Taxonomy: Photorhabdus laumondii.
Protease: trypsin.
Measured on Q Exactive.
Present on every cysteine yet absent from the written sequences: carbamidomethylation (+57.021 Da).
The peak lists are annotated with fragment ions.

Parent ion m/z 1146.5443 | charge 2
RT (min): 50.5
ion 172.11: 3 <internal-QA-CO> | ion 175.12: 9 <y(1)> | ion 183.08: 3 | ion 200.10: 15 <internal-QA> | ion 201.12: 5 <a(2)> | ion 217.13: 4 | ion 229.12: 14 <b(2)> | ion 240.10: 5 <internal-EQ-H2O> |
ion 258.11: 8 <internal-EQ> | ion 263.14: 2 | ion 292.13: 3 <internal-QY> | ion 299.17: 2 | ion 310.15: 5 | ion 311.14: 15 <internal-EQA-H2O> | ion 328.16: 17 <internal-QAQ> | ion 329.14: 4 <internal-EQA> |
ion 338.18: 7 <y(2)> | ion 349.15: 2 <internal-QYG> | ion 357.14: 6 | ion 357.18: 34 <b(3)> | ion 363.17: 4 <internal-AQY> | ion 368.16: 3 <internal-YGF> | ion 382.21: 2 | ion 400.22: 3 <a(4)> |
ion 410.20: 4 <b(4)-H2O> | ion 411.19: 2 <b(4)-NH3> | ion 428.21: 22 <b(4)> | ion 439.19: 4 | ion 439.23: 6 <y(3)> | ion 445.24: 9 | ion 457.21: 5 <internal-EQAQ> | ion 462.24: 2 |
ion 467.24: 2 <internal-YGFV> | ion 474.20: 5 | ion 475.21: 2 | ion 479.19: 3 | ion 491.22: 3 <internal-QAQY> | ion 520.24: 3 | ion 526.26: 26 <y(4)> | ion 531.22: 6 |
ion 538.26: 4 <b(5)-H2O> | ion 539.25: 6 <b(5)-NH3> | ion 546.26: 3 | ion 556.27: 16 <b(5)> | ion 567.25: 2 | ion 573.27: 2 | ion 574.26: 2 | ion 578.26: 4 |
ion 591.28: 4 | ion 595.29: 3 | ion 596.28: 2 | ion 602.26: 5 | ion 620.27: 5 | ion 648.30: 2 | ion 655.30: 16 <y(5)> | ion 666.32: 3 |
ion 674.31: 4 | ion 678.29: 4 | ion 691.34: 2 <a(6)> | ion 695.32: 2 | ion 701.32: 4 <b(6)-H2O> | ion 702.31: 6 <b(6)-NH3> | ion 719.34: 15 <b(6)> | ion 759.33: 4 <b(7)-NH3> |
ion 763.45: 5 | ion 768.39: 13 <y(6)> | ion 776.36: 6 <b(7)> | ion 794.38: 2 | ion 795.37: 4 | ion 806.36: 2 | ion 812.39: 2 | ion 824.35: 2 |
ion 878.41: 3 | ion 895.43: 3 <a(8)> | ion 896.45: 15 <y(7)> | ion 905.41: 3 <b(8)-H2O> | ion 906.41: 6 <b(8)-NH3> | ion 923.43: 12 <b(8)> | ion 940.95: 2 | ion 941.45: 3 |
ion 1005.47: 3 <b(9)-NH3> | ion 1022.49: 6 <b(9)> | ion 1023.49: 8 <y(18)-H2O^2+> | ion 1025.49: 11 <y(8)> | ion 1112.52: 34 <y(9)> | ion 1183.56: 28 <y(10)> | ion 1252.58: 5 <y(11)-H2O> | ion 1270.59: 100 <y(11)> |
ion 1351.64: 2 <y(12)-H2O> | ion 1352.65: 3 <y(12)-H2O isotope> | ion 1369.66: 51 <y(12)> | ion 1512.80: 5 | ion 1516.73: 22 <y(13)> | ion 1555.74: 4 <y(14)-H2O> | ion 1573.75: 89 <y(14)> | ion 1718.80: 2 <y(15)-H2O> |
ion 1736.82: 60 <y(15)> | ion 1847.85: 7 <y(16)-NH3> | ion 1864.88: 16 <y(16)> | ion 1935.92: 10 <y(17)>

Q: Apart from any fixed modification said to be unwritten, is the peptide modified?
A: No, none to report.

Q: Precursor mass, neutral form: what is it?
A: Mass (neutral) 2291.074 Da, computed as (m/z − 1.00728) × 2.

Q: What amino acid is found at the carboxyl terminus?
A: It is arginine (R).

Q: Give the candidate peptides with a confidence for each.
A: VEQAQYGFVSASEQLESTYR
Est. probability: 99%

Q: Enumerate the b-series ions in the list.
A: b2, b3, b4, b5, b6, b7, b8 and b9.

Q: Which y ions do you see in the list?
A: y1, y2, y3, y4, y5, y6, y7, y8, y9, y10, y11, y12, y13, y14, y15, y16 and y17.

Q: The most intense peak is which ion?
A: The ion observed at m/z 1270.59 is y(11). It represents the last 11 residues (SASEQLESTYR), charge 1+.

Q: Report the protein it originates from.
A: Outer membrane protein TolC (tolC, A0A6L9JMY8), residues 316 to 335.